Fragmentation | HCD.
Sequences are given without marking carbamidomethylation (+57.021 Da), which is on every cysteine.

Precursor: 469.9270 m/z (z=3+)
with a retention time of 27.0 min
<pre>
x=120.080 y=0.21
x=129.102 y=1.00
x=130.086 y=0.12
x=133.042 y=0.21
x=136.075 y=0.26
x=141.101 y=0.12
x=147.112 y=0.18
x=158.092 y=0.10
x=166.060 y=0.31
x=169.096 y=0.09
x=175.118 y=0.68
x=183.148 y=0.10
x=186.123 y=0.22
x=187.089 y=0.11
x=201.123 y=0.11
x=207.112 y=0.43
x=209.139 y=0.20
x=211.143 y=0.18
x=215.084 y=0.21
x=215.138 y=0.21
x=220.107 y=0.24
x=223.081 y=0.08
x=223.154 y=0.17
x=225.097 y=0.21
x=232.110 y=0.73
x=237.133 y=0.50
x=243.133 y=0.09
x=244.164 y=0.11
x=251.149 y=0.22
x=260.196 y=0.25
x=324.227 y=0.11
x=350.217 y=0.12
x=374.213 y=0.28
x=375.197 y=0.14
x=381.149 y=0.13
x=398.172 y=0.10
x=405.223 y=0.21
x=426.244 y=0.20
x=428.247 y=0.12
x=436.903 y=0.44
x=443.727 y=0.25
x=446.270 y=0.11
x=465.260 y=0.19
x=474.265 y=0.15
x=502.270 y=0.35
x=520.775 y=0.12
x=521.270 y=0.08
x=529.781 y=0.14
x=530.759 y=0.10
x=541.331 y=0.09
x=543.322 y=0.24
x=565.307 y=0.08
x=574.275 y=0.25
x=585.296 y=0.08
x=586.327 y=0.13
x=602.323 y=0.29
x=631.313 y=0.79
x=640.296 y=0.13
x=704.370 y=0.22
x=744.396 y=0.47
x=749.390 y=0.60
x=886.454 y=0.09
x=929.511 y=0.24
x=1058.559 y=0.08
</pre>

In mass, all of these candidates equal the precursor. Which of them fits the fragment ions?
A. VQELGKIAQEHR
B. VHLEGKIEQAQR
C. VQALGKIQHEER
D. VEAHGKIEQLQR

B (VHLEGKIEQAQR). The b and y ions that match come to 1 for A, 12 for B, 1 for C and 1 for D.

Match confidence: 99%
Annotation: 175.118 = y1; 374.213 = y3; 502.270 = y4; 631.313 = y5; 744.396 = y6; 929.511 = y8; 465.260 = y8 2+; 1058.559 = y9; 529.781 = y9 2+; 586.327 = y10 2+; 436.903 = y11 3+; 237.133 = b2; 350.217 = b3; 158.092 = y1-NH3; 520.775 = y9-H2O 2+; 521.270 = y9-NH3 2+; 209.139 = a2; 428.247 = int. LEGK